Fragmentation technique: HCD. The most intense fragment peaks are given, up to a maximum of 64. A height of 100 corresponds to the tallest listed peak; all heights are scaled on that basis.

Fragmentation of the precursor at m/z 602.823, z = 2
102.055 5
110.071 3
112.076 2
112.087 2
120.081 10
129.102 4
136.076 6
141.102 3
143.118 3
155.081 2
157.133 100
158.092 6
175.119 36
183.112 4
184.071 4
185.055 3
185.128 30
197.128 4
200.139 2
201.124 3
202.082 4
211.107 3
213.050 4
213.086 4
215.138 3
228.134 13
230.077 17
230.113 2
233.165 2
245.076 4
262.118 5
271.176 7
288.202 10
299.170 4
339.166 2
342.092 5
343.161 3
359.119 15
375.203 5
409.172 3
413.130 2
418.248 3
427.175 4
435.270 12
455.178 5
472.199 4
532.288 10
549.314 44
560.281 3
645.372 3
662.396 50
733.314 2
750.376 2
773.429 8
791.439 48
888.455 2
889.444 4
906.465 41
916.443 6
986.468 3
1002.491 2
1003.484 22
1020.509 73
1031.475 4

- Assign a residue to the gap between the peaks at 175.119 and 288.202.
  Delta = 113.083; match: leucine or isoleucine (L/I) (residue mass 113.084).

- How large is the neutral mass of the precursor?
  Subtract 1.00728 from the m/z and multiply the result by 2: 1203.631 Da.

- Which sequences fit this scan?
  {"ALNDEINFLR": "99%"}

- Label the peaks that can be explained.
  a2 157.133, y8 1020.509, y5 662.396, y6 791.439, y4 549.314, y7 906.465, y1 175.119, b2 185.128, y8-NH3 1003.484, ND internal 230.077, NDE internal 359.119, LN internal 228.134, y3 435.270, imm F 120.081, y4-NH3 532.288, y2 288.202, y6-H2O 773.429, a3 271.176, y1-NH3 158.092, INF internal 375.203, imm E 102.055, NF internal 262.118, b3 299.170, ND-CO internal 202.082, LNDE internal 472.199, DE internal 245.076, y7-NH3 889.444, y3-NH3 418.248, LND internal 343.161, y5-NH3 645.372, y7-H2O 888.455, LN-CO internal 200.139, y8-H2O 1002.491, imm R-NH3 112.087

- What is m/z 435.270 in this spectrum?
  The annotation at m/z 435.270 is y3, which stands for the last 3 residues (FLR), charge 1+.

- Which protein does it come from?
  Keratin, type II cytoskeletal 7 (KRT7, P08729), residues 217 to 226.

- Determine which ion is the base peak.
  m/z: 157.133 | Ion: a2 | Description: the first 2 residues (AL), charge 1+, minus CO